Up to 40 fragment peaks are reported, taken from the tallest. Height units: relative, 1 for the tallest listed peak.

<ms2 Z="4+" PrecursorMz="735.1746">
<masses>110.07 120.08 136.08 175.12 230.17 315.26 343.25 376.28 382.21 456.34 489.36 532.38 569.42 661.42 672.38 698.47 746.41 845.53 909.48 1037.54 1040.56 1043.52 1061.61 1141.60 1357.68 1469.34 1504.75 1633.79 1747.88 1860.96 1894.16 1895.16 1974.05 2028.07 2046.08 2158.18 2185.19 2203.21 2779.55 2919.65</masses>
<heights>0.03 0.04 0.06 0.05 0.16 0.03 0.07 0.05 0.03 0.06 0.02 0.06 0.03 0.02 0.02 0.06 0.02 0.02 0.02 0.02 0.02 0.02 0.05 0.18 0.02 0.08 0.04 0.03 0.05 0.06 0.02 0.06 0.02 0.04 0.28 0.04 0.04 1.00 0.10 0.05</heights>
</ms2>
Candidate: [+229.1629]-ALEEANADLEVK[+229.1629]IRDWHLK[+229.1629] (prob. 60%)
Peak identities: 110.07 (imm(H)), 230.17 (intact tag), 376.28 (y1), 489.36 (y2), 672.38 (b4), 1043.52 (b8), 1469.34 (precursor^2), 1895.16 (y11)

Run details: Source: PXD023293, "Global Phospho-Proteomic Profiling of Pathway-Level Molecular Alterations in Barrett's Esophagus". The biological source of the sample is Homo sapiens. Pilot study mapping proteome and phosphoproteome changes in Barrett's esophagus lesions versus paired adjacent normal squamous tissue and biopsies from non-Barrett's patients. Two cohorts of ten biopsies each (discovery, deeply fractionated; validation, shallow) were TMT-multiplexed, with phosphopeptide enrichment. The proteins had been digested by trypsin. Mass spectrometer used: Q Exactive HF-X. Charge deconvolution was applied to those fragments whose charge was readable.